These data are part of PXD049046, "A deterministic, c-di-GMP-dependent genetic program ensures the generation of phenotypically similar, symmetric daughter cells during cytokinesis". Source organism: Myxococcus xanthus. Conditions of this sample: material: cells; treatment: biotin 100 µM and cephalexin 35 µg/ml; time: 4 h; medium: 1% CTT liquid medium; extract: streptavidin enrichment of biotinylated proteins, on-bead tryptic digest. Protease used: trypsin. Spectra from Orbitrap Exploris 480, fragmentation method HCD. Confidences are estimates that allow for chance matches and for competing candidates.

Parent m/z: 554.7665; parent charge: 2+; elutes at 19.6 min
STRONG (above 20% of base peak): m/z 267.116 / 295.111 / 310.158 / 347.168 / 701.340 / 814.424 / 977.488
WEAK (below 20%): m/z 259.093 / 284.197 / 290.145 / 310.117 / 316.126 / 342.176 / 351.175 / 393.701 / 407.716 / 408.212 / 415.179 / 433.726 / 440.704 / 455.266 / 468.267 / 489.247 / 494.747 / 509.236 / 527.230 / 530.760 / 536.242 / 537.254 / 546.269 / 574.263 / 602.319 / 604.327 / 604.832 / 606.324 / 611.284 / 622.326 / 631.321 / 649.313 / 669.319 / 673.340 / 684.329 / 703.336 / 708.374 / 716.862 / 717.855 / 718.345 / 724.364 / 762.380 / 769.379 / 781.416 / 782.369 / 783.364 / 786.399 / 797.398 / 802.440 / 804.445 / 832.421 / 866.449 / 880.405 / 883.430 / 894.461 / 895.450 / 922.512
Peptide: MYLK[Biotin]GDR - 0.90
Mods: biotinylation on K4
Chemical formula: C48H77N13O13S2
Monoisotopic mass: 1107.5205 Da
Bonds covered: 5 of 6
Source protein: Small ribosomal subunit protein uS4A (rpsD1, Q1D749)
Location: 19-25
Measured neutral mass: 1107.518 Da
Order taken from the database: D6-R7
What each peak is: 267.116 a(2) | 290.145 y(2) | 295.111 b(2) | 347.168 y(3) | 351.175 y(4)++ | 407.716 y(5)++ | 468.267 int. LK[Biotin] | 489.247 y(6)++ | 527.230 int. K[Biotin]GD | 701.340 y(4) | 797.398 y(5)-NH3 | 814.424 y(5) | 977.488 y(6)